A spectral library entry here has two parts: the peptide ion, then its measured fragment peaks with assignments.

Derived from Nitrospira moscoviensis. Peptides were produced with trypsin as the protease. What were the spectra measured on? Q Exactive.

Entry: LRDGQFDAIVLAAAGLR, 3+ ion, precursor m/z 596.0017
(129.1016,17)
(143.1167,23)
(157.1328,18) "int. AI-CO"
(158.0913,11) "y1-NH3"
(173.1276,33)
(175.1184,49) "y1"
(185.1280,13) "int. AI"
(185.1640,26) "int. IV-CO"
(195.1112,11)
(201.1219,20)
(209.0396,11)
(213.1588,14) "int. IV"
(239.0950,12)
(263.1010,11) "int. FD"
(285.0067,16)
(287.0063,17)
(299.0603,14)
(301.0580,15)
(328.1979,18) "y3-NH3"
(345.2233,22) "y3"
(355.0703,24)
(356.0701,26)
(357.0663,39)
(399.2327,13) "y4-NH3"
(416.2599,33) "y4"
(416.7013,14) "b7(2+)"
(452.2166,23) "b8(2+)"
(487.2943,61) "y5"
(536.7387,17)
(558.3346,86) "y6"
(570.3011,22) "b5"
(581.3760,26)
(671.4163,100) "y7"
(684.4077,14)
(770.4862,58) "y8"
(832.3890,60) "b7"
(903.4247,82) "b8"
(988.5194,28) "a9"
(1016.5076,51) "b9"
(1115.5760,16) "b10"
Reliability: 0.99